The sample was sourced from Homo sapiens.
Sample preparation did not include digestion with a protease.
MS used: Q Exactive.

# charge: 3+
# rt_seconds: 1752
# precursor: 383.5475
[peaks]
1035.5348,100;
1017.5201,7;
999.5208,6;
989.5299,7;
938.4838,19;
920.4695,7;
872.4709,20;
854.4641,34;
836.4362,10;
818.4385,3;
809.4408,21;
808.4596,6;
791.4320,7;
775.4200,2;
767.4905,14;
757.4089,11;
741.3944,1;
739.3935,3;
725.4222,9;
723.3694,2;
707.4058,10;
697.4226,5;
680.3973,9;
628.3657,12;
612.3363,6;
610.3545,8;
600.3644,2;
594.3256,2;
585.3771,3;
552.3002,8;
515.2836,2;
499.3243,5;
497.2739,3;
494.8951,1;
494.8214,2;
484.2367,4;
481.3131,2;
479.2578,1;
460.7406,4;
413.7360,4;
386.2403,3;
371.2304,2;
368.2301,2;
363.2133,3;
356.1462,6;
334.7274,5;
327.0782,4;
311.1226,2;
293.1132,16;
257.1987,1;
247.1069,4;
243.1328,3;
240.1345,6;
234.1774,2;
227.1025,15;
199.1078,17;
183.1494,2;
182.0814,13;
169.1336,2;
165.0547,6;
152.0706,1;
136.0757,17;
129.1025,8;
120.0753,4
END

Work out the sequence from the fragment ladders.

With a charge of 3+, the precursor at m/z 383.5475 amounts to 1147.621 Da as a neutral molecule.

y ions read from the C-terminal end; the starting point is water plus a proton (19.018):
y1 182.0814: +163.0636 = Y
y2 311.1226: +129.0412 = E
y4 552.3002: +241.1776 = a gap (could be K + L/I, in either order)
y5 680.3973: +128.0971 = K
y6 809.4408: +129.0435 = E
y7 938.4838: +129.0430 = E
y8 1035.5348: +97.0510 = P
Last y ion to whole peptide (MH+): 113.09 = L/I

These singly charged ions give only part of the sequence: LPEEK{241.1776}EY. Leu and Ile weigh the same, so both are written L.

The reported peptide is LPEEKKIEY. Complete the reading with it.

241.1776 Da is KI, whose residues add up to 241.179.
Its calculated mass is 1147.612 Da, and the precursor gives 1147.621.

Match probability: 99%
Assignments:
136.0757,Y immonium
182.0814,y1
183.1494,a2
199.1078,internal PE-28
227.1025,internal PE
243.1328,internal IE
257.1987,internal KK
293.1132,y2-18
311.1226,y2
356.1462,internal PEE
363.2133,b6^2+
368.2301,internal EKK-18
371.2304,internal KIE
386.2403,internal EKK
460.7406,y7-18^2+
484.2367,internal PEEK
499.3243,internal EKKI
515.2836,internal EEKK
552.3002,y4
612.3363,internal PEEKK
680.3973,y5
697.4226,a6
707.4058,b6-18
725.4222,b6
791.4320,y6-18
809.4408,y6
920.4695,y7-18
938.4838,y7
1017.5201,y8-18
1035.5348,y8